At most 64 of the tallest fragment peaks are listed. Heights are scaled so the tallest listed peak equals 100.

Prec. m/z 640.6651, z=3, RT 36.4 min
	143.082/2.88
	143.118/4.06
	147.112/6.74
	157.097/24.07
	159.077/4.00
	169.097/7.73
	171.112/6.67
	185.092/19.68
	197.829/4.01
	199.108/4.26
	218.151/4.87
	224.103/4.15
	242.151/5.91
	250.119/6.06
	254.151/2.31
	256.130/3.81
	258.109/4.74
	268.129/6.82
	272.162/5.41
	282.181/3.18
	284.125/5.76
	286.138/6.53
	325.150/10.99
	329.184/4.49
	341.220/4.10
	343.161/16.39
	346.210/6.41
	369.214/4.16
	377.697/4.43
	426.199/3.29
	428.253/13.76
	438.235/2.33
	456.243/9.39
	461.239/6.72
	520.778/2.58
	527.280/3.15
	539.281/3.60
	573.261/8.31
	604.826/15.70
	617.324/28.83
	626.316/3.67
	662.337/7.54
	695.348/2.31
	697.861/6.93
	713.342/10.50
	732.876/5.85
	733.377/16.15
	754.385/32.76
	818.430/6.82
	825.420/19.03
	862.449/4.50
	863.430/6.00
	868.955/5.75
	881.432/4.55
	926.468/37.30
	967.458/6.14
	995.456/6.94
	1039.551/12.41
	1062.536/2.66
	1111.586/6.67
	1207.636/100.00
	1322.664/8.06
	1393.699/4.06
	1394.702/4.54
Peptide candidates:
1. SPTGIAADPALTAHGVDQAK [99%]
PTMs: none | Chemical formula: C82H134N24O29 | Monoisotopic mass: 1918.9749 Da | Share of listed intensity explained: 77% | Bond coverage: 16 of 19 | Source protein: Uncharacterized protein (SMACR_00073, A0A8S8ZF66) | Taxon: Sordaria macrospora | Measured neutral mass: 1918.973 Da | Order taken from the database: S1-P2, P9-A10, G15-V16
Fragment ions:
	143.082/2.88 internal AA
	143.118/4.06 internal GI-CO
	147.112/6.74 y1+
	157.097/24.07 a2+
	159.077/4.00 internal TG
	169.097/7.73 internal PA
	171.112/6.67 internal GI
	185.092/19.68 b2+
	197.829/4.01 none
	199.108/4.26 internal PT
	218.151/4.87 y2+
	224.103/4.15 none
	242.151/5.91 internal GIA
	250.119/6.06 none
	254.151/2.31 internal TGI-H2O
	256.130/3.81 internal PTG
	258.109/4.74 internal AAD
	268.129/6.82 b3-H2O+
	272.162/5.41 internal TGI
	282.181/3.18 internal PAL
	284.125/5.76 internal ADP
	286.138/6.53 b3+
	325.150/10.99 b4-H2O+
	329.184/4.49 y3-NH3+
	341.220/4.10 none
	343.161/16.39 b4+
	346.210/6.41 y3+
	369.214/4.16 internal PTGI
	377.697/4.43 y7++
	426.199/3.29 none
	428.253/13.76 none
	438.235/2.33 b5-H2O+
	456.243/9.39 b5+
	461.239/6.72 y4+
	520.778/2.58 none
	527.280/3.15 b6+
	539.281/3.60 none
	573.261/8.31 none
	604.826/15.70 none
	617.324/28.83 y6+
	626.316/3.67 none
	662.337/7.54 none
	695.348/2.31 none
	697.861/6.93 none
	713.342/10.50 b8+
	732.876/5.85 y15++
	733.377/16.15 none
	754.385/32.76 y7+
	818.430/6.82 none
	825.420/19.03 y8+
	862.449/4.50 none
	863.430/6.00 b10-H2O+
	868.955/5.75 none
	881.432/4.55 b10+
	926.468/37.30 y9+
	967.458/6.14 none
	995.456/6.94 none
	1039.551/12.41 y10+
	1062.536/2.66 none
	1111.586/6.67 none
	1207.636/100.00 y12+
	1322.664/8.06 y13+
	1393.699/4.06 y14+
	1394.702/4.54 y14+ iso1

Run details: The sample material stems from Sordaria macrospora. Sample details: strain: R19027 (wild type); genotype: wild type; genome: PRJNA391581; material: mycelium; time: 7 days; medium: BMM liquid medium; method: trypsin digestion, pH 8. The proteins were cleaved with trypsin.